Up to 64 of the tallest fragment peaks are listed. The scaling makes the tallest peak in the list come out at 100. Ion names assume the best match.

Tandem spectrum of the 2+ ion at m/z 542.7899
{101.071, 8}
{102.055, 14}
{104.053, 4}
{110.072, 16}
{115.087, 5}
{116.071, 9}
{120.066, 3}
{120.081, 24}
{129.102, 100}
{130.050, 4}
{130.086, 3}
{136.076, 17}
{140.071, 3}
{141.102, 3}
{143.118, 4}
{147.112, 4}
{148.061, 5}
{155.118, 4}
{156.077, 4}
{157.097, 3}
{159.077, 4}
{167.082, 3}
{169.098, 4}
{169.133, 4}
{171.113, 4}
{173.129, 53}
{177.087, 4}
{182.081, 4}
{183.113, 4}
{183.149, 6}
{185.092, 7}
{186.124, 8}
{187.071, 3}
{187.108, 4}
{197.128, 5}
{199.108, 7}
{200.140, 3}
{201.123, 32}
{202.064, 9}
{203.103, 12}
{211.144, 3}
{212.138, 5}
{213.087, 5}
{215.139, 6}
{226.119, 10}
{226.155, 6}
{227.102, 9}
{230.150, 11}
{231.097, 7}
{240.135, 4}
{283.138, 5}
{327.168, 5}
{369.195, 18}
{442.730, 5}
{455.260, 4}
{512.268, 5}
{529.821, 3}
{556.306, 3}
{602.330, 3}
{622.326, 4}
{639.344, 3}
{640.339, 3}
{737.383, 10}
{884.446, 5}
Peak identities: 182.081 is y1, 512.268 is y4, 737.383 is y6, 369.195 is y6++, 884.446 is y7, 442.730 is y7++, 201.123 is b2, 183.113 is b2-H2O, 173.129 is a2, 327.168 is internal PQT, 455.260 is internal PQTK, 556.306 is internal PQTKT, 101.071 is Q immonium, 120.081 is F immonium, 136.076 is Y immonium
Rank 1: TVFPQTKTY (confidence 99%)
PTMs: none
Elemental formula: C51H77N11O15
Precursor error: +4.8 ppm
Matched intensity: 35%
Cleavages seen: 4 of 8
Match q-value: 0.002
Protein match: Alpha-hemoglobin A (A0EM53)
Protein positions: 27-35
Observed mass: 1083.565 Da
Residues whose order the peaks leave open: T1-V2, P4-Q5, T6-T8

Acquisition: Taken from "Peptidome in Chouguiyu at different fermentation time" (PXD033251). The sample originates from Siniperca chuatsi. The sample: material: fermented fish (Chouguiyu); treatment: spontaneous fermentation; time: 8 days fermentation; extract: peptide extract (0.01 M HCl, ethanol deproteinised). Digestion: none; peptides measured without protease treatment. MS/MS on Q Exactive HF, fragmentation by HCD.